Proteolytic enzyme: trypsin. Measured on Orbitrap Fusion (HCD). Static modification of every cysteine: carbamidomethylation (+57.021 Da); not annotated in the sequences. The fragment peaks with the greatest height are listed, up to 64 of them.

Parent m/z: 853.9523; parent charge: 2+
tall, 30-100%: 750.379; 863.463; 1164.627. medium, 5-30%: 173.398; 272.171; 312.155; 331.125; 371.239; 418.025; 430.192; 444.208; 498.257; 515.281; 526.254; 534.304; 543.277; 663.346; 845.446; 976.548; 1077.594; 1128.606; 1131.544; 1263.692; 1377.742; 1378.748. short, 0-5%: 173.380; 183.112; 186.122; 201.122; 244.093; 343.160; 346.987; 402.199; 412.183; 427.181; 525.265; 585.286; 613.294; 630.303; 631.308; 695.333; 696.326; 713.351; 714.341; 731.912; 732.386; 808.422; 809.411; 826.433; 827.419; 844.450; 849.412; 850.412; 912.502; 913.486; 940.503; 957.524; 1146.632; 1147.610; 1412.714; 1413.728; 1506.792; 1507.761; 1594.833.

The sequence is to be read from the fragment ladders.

The neutral mass of the precursor (m/z 853.9523, 2+) is 1705.890 Da.

In the y series, reading runs from the C-terminus and begins at water plus a proton (19.018):
y2 272.171: +253.153 = a gap that could be P + R
y3 371.239: +99.068 = V
y4 534.304: +163.065 = Y
y5 663.346: +129.042 = E
y6 750.379: +87.033 = S
y7 863.463: +113.084 = L/I
y8 976.548: +113.085 = L/I
y9 1077.594: +101.046 = T
y10 1164.627: +87.033 = S
y11 1263.692: +99.065 = V
y12 1377.742: +114.050 = N
y13 1506.792: +129.050 = E
Difference between MH+ and the last y ion: 200.11 = a gap that could be L/I + S, or T + V

b-ion series, N-terminus onward, starting at 1.007 (a proton):
b2 201.122: +200.115 = a gap that could be L/I + S, or T + V
b4 444.208: +243.086 = a gap that could be D + Q, or E + N, or G + W
b5 543.277: +99.069 = V
b6 630.303: +87.026 = S
b8 844.450: +214.147 = a gap that could be L/I + T
b9 957.524: +113.074 = L/I

What the steps support is [200.115]ENVSTLLSEYV[253.153]; they leave the rest open. Leu and Ile weigh the same, so both are written L.

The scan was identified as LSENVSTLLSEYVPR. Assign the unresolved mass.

LS weighs 200.116, for the gap of 200.115.
PR weighs 253.154, for the gap of 253.153.
The peptide's calculated mass is 1705.889 Da.

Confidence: secure
Annotated peaks: y10 1164.627; y7 863.463; y6 750.379; y9 1077.594; y2 272.171; y8 976.548; b5 543.277; y11 1263.692; b4 444.208; y3 371.239; y12+i 1378.748; int SENV 430.192; y12 1377.742; a5 515.281; y5 663.346; b5-NH3 526.254; y4 534.304; b3-H2O 312.155; parent-NH3²⁺ 845.446; int SEN 331.125; b8 844.450; b5-H2O 525.265; b8-H2O 826.433; b7-H2O 713.351; b9 957.524; b8-NH3 827.419; y10-NH3 1147.610; b2-H2O 183.112; int EN 244.093; b9-NH3 940.503; b6 630.303; y13 1506.792; int NVST 402.199; int ENV 343.160; b2 201.122; b4-NH3 427.181